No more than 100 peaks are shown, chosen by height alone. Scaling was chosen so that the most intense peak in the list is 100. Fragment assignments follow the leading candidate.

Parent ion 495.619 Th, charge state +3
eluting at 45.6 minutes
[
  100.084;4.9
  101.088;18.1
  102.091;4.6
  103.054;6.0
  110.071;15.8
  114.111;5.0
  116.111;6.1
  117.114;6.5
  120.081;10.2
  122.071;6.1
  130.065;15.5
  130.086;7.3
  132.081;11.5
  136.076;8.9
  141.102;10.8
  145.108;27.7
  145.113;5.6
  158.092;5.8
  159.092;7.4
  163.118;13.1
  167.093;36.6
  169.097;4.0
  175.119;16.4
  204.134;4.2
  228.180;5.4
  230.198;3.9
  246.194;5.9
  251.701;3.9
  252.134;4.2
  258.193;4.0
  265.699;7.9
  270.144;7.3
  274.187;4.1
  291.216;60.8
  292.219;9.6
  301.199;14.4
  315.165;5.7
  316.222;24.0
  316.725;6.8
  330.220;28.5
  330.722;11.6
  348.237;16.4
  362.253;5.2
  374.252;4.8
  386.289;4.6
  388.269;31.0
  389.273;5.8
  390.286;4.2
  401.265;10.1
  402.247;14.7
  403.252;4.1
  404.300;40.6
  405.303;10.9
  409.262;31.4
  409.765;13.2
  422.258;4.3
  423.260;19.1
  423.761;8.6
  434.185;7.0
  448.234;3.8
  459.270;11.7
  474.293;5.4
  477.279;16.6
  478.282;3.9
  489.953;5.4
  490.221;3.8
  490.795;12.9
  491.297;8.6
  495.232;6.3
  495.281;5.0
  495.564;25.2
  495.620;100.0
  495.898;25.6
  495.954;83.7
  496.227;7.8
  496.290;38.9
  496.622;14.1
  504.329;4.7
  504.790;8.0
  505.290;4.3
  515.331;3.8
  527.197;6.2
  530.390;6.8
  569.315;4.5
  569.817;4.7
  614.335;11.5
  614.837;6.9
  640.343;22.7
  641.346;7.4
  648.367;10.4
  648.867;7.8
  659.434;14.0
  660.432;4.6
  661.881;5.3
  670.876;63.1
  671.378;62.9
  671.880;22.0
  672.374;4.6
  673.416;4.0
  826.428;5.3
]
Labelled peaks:
114.111 → reporter ion
116.111 → reporter ion
117.114 → reporter ion
136.076 → imm(Y)
145.108 → intact tag
159.092 → imm(W)
230.198 → a1
258.193 → b1
265.699 → b2++
274.187 → y1-NH3
291.216 → y1
292.219 → y1 iso1
330.220 → b3++
330.722 → b3++ iso1
423.260 → b4++
423.761 → b4++ iso1
459.270 → y2-H2O
477.279 → y2
478.282 → y2 iso1
495.620 → prec+++
495.954 → prec+++ iso1
496.290 → prec+++ iso2
496.622 → prec+++ iso3
504.790 → b5++
505.290 → b5++ iso1
530.390 → b2
614.335 → y6++
614.837 → y6++ iso1
640.343 → y3
641.346 → y3 iso1
659.434 → b3
660.432 → b3 iso1
826.428 → y4
Interpretation: (itraq4)-IK(itraq4)EWYE(cam)K(itraq4) (prob. 90%)
Molecular formula: C62[13C]9H109N14[15N]3O17
Calculated monoisotopic mass: 1483.8400 Da
Explained intensity: 42%
Cleavages seen: 6 of 6
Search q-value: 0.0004
From protein: Keratin, type I cytoskeletal 10 (KRT10, P13645)
Location: 178-184
Species: Homo sapiens
Precursor neutral mass: 1483.835 Da

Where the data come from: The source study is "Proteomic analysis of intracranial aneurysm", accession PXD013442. The sample under study is from Homo sapiens. Pooled tissue disrupted in liquid nitrogen, lysed in 0.5% SDS/100 mM TEAB, BCA assay; serum pooled and depleted with MARS-14 column; iTRAQ labelling; LC-MS/MS on LTQ Orbitrap. Peptides were generated by digestion with trypsin. The instrument in this experiment was LTQ Orbitrap; ions were fragmented by HCD.